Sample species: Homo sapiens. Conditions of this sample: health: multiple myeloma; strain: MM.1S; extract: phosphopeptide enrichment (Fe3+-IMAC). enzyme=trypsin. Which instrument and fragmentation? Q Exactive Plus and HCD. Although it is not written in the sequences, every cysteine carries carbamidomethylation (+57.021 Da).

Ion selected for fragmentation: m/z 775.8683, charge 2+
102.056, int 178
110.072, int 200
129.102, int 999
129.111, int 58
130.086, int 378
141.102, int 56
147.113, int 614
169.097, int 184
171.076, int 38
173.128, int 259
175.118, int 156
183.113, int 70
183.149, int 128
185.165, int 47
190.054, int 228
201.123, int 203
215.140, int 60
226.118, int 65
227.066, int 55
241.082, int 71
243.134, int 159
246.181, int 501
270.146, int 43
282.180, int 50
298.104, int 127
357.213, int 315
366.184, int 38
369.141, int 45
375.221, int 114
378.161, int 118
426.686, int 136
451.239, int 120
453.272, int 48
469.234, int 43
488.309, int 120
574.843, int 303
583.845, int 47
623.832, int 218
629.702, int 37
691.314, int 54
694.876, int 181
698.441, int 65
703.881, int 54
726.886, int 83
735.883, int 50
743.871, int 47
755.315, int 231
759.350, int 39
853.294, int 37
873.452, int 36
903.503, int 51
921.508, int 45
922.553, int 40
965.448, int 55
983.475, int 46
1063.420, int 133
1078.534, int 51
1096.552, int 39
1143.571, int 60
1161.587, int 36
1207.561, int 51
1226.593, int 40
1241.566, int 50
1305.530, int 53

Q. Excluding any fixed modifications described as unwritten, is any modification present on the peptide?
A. Modified: yes (acetylation on the N-terminus, oxidation on M1 and phosphorylation on S6).

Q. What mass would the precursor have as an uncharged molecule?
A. Computed: 1549.722 Da. Method: (m/z − 1.00728) × 2.

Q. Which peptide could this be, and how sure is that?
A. (+42.01)-M(+15.99)DPQRS(+79.97)PLLEVK
How sure: 0.99

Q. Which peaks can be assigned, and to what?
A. 102.056 immonium E; 129.102 y1-H2O; 130.086 y1-NH3; 147.113 y1; 190.054 b1; 215.140 int. LE-CO; 226.118 int. PQ; 241.082 b2-CH4SO; 243.134 int. LE; 246.181 y2; 357.213 y3-H2O; 375.221 y3; 378.161 b6-H3PO4^2+; 426.686 b7-H3PO4^2+; 453.272 int. PLLE; 488.309 y4; 574.843 y10-H3PO4^2+; 623.832 y10^2+; 698.441 y6; 726.886 prec-H3PO4^2+; 743.871 prec-CH4SO^2+; 755.315 b6-H3PO4; 759.350 int. PQRS(+79.97)PL; 853.294 b6; 965.448 b8-H3PO4; 1063.420 b8; 1078.534 b9-H3PO4; 1207.561 b10-H3PO4; 1305.530 b10

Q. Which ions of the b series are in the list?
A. b1, b6, b8 and b10.

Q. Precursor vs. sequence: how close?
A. Theoretical m/z = 775.8678, thus error = +0.6 ppm.

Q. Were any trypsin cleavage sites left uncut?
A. Cleavage did not occur after R5; the total is 1.

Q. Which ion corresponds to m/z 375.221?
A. The signal at m/z 375.221 corresponds to y3, namely the last 3 residues (EVK), charge 1+.